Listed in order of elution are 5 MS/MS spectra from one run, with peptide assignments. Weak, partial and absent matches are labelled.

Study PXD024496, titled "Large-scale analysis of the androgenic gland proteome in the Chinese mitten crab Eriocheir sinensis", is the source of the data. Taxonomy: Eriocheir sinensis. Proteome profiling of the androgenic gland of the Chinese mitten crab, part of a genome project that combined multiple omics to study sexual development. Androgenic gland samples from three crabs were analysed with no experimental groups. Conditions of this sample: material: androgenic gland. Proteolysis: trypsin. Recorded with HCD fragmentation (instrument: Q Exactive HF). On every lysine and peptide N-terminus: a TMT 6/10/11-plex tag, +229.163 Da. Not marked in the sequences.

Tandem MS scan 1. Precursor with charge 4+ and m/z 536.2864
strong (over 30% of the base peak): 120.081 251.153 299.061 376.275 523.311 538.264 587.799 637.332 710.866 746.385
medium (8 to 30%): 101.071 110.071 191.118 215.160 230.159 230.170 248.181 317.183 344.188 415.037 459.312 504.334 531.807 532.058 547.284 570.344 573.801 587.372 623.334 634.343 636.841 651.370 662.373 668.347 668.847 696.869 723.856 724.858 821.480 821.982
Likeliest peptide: ESNRTEEVVFAQM(+15.99)K (99%)
Labelled peaks: b9(2+) 637.332; immonium F 120.081; y1 376.275; b10(2+) 710.866; b8(2+) 587.799; b7(2+) 538.264; b11(2+) 746.385; y2 523.311; y2-64 459.312; tag ion 230.170; immonium Q 101.071; y3-17 634.343; y3-64 587.372; y3 651.370

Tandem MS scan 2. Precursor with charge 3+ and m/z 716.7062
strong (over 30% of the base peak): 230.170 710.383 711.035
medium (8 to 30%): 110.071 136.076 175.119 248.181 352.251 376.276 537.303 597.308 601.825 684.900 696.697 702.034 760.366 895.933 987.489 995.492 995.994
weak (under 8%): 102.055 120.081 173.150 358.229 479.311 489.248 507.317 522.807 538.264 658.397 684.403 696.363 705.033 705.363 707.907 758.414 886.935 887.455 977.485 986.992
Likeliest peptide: unassigned

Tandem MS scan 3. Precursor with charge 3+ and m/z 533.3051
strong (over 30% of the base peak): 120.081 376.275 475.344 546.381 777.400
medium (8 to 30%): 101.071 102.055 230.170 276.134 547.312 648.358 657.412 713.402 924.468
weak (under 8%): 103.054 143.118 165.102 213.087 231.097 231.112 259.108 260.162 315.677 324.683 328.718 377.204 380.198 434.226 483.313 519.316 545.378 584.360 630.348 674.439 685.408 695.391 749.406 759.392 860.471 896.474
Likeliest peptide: M(+15.99)GLTEFQAVK (99%)
Labelled peaks: immonium F 120.081; y1 376.275; y3 546.381; b5 777.400; y2 475.344; b5-64 713.402; b3 547.312; immonium Q 101.071; tag ion 230.170; internal FQ 276.134; b4 648.358; y4-17 657.412; immonium E 102.055; b6 924.468; y4 674.439; b4-18 630.348; b2 434.226; b3-64 483.313; b6-64 860.471; a5 749.406; b4-64 584.360; internal TE 231.097; internal TE-18 213.087; b1 377.204; b5-18 759.392; a3 519.316; a6 896.474

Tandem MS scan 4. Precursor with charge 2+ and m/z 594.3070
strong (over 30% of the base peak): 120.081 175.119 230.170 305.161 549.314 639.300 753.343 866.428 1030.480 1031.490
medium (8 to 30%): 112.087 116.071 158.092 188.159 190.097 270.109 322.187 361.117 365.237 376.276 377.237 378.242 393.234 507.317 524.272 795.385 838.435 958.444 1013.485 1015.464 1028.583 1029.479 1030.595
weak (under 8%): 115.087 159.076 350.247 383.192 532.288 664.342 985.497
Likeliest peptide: YMDNIFR (98%)
Labelled peaks: y1 175.119; b4 753.343; tag ion 230.170; y4 549.314; b3 639.300; immonium F 120.081; b5 866.428; y2-17 305.161; a5 838.435; b1 393.234; y1-17 158.092; y6 795.385; b2 524.272; immonium R-17 112.087; internal MDN 361.117; y2 322.187; a1 365.237; y5 664.342; y4-17 532.288

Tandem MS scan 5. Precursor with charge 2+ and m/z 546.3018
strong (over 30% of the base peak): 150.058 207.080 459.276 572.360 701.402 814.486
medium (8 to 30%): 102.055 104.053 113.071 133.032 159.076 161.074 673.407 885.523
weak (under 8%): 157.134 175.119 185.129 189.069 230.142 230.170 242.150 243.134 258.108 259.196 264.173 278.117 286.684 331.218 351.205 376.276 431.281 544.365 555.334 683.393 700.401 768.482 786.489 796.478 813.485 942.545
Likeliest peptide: TQLELAGM (98%)
Labelled peaks: b4 701.402; y1 150.058; y2 207.080; b5 814.486; b3 572.360; b2 459.276; immonium M 104.053; b6 885.523; immonium E 102.055; a4 673.407; b7 942.545; tag ion 230.170; a3 544.365; a5 786.489; b1 331.218; internal LA 185.129; internal LE 243.134; y3 278.117; internal LA-28 157.134; a2 431.281; y2-18 189.069; b5-18 796.478; internal QL 242.150; b3-17 555.334; b4-18 683.393